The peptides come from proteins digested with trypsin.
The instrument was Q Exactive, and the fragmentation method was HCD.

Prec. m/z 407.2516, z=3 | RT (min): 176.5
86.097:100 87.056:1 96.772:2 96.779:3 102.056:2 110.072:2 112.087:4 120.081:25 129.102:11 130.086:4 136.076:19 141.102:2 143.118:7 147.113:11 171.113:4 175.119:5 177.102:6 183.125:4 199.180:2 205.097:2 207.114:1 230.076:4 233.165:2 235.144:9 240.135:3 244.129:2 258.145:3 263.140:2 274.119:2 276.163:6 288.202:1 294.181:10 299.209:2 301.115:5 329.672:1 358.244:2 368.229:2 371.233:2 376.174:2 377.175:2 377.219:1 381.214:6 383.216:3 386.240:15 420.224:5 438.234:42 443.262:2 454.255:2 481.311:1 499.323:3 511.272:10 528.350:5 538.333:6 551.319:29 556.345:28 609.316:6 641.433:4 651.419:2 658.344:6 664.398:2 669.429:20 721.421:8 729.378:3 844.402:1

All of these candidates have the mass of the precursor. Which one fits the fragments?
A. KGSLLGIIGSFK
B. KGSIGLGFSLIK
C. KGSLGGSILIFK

It's A: KGSLLGIIGSFK. b and y ions matched to peaks: 12 for A, 5 for B and 4 for C.

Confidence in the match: confident
Labelled peaks: 86.097 imm(L/I) | 120.081 imm(F) | 129.102 y1-H2O | 130.086 y1-NH3 | 143.118 int. LG-CO | 147.113 y1 | 171.113 int. LG | 240.135 int. GSL-H2O | 258.145 int. GSL | 276.163 y5²⁺ | 294.181 y2 | 358.244 a4 | 368.229 b4-H2O | 381.214 y3 | 386.240 b4 | 420.224 y4-H2O | 438.234 y4 | 481.311 b5-H2O | 499.323 b5 | 528.350 a6 | 538.333 b6-H2O | 551.319 y5 | 556.345 b6 | 641.433 a7 | 651.419 b7-H2O | 664.398 y6 | 669.429 b7 | 721.421 y7